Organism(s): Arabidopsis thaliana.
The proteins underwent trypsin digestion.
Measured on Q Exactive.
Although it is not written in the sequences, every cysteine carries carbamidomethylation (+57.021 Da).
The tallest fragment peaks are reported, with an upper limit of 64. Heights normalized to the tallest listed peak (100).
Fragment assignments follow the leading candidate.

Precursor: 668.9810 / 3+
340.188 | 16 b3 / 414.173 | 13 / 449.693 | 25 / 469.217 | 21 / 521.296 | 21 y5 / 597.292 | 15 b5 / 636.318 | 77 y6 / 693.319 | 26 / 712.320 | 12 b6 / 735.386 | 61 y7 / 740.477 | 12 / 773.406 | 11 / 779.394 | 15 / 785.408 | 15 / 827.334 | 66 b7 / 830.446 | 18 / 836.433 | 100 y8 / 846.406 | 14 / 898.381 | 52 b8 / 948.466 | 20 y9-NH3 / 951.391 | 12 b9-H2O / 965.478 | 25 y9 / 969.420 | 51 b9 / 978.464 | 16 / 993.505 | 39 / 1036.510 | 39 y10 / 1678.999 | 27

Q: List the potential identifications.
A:
  PEIEQDDAAAETVDSSTVK (99%)

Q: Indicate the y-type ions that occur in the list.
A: y5, y6, y7, y8, y9 and y10.